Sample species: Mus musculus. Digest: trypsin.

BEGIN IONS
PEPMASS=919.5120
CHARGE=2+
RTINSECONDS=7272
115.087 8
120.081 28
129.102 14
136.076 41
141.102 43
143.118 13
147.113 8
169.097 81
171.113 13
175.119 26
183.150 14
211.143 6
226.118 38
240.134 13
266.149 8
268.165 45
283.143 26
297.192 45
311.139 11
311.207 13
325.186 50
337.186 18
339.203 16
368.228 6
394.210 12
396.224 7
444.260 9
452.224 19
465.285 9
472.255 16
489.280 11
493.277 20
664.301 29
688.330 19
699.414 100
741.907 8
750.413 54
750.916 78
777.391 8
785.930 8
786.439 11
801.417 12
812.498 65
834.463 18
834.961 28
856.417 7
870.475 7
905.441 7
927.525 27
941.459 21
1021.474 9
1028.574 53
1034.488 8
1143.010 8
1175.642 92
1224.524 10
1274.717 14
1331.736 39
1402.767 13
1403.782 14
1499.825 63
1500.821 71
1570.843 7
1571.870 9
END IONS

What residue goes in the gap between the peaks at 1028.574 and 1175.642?
The gap amounts to 147.068; the matching residue is phenylalanine (F) at residue mass 147.068.

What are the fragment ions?
  175.12 y1 +R
  489.28 y4 +SNI
  699.41 y6 +PI
  812.50 y7 +I
  927.53 y8 +D
  1028.57 y9 +T
  1175.64 y10 +F
  1274.72 y11 +V
  1331.74 y12 +G
  1402.77 y13 +A
  1499.83 y14 +P
  750.41 y14²⁺
  785.93 y15²⁺ +A
  834.46 y16²⁺ +P
  171.11 b2 +VA
  268.17 b3 +P
  339.20 b4 +A
  472.26 y4-NH3
  741.91 y14-NH3²⁺
  143.12 a2
  311.21 a4
  141.10 internal AP-CO
  169.10 internal AP
  183.15 internal IP-CO
  211.14 internal IP
  226.12 internal PAG
  240.13 internal APA
  266.15 internal PAP
  325.19 internal PAGV
  337.19 internal APAP
  394.21 internal PAPAG
  493.28 internal PAPAGV
  120.08 immonium F
  750.92 y14²⁺+i
  786.44 y15²⁺+i
  834.96 y16²⁺+i
  1403.78 y13+i
  1500.82 y14+i

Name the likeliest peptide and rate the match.
* VAPAPAGVFTDIPISNIR 0.99

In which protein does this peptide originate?
Dihydrolipoyllysine-residue acetyltransferase component of pyruvate dehydrogenase complex, mitochondrial (Dlat, Q8BMF4), residues 407 to 424.

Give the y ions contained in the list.
y1, y4, y6, y7, y8, y9, y10, y11, y12, y13, y14, y15 and y16.

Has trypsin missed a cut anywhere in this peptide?
Zero missed sites.